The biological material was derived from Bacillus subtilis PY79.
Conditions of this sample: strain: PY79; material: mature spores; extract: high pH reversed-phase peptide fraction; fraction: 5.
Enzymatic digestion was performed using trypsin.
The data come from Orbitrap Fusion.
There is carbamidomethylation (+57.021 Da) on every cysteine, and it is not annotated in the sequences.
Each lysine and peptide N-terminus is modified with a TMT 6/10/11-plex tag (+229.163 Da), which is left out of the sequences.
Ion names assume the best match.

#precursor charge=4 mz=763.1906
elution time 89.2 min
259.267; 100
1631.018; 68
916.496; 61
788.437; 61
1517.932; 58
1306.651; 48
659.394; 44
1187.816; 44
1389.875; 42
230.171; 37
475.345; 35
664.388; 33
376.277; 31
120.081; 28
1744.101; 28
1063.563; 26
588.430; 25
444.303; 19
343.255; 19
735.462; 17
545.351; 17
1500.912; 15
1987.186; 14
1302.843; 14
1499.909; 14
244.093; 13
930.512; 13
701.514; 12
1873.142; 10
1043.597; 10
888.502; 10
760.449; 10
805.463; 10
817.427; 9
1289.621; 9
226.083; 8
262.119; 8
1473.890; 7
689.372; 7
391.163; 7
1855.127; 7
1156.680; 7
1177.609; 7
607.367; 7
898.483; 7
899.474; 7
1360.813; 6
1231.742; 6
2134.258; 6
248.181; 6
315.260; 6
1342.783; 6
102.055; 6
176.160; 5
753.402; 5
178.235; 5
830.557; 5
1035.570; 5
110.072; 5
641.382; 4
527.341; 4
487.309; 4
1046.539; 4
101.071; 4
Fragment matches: Imm-Q at 101.071, Imm-E at 102.055, Imm-F at 120.081, internal-NE-H2O at 226.083, tag ion at 230.171, internal-NE at 244.093, internal-FN at 262.119, a1 at 315.260, b1 at 343.255, y1 at 376.277, internal-FNE at 391.163, b2 at 444.303, y2 at 475.345, internal-KE at 487.309, b3-H2O at 527.341, b3 at 545.351, y3 at 588.430, b4-H2O at 641.382, b4 at 659.394, internal-SDKE at 689.372, y4 at 701.514, b5 at 788.437, y5 at 830.557, a6 at 888.502, b6-H2O at 898.483, b6-NH3 at 899.474, b6 at 916.496, a7 at 1035.570, b7-NH3 at 1046.539, b7 at 1063.563, b8 at 1177.609, y6 at 1187.816, b9-NH3 at 1289.621, y7 at 1302.843, b9 at 1306.651, y8 at 1389.875, y9-NH3 at 1500.912, y9 at 1517.932, y10 at 1631.018, y11 at 1744.101, y12-H2O at 1855.127, y12 at 1873.142, y13 at 1987.186, y14 at 2134.258
Match: ITTNEQFNELIQSDKEIIVK
Confidence in the match: high
PTMs: only the fixed ones
Chemical formula: C128[13C]12H232N29[15N]3O42
Error: +0.6 ppm
Bonds covered: 19 of 19
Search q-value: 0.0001
Taxon: Bacillus subtilis
Neutral mass: 3048.733 Da
Order not fixed by the main ion series: none